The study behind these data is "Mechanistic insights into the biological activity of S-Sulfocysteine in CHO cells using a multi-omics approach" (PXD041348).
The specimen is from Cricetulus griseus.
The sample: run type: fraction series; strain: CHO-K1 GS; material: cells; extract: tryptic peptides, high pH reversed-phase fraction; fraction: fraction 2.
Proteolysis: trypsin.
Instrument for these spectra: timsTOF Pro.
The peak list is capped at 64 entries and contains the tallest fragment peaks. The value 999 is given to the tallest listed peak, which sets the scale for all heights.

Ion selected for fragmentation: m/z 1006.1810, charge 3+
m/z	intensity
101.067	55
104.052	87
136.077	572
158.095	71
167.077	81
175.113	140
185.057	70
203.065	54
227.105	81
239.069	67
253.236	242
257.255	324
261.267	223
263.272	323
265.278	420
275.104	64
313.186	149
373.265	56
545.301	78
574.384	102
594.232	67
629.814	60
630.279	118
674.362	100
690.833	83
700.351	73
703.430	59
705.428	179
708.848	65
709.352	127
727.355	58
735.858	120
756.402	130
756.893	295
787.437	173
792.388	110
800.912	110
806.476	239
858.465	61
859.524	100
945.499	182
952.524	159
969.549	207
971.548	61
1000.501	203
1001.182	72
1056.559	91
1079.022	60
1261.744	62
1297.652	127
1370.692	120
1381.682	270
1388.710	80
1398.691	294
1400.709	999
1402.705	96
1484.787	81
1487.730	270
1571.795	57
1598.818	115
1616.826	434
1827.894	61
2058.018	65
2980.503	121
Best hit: (+304.21)-LGVMTYSDSGTLSPETQSAIEQEIR (confidence 99%)
Theoretical neutral mass: 3015.5031 Da | Precursor error: +6.0 ppm | Explained intensity: 51% | Bonds covered: 12 of 24 | Precursor neutral mass: 3015.521 Da | Residues the ladder does not order: L1-V3, D8-T11, P14-Q17, I20-E21, Q22-R25
Marked peaks:
104.052	Imm-M
136.077	Imm-Y
158.095	y1-NH3
185.057	int SD-H2O
203.065	int SD
545.301	y4
574.384	b3
705.428	b4
735.858	y13-NH3 2+
787.437	y6
792.388	y14-NH3 2+
800.912	y14 2+
806.476	b5
858.465	y7
945.499	y8
969.549	b6
1000.501	precursor-NH3 3+
1056.559	b7
1297.652	b10-H2O
1398.691	b11-H2O
1400.709	y12
1487.730	y13
1598.818	b13-H2O
1616.826	b13
1827.894	y17-H2O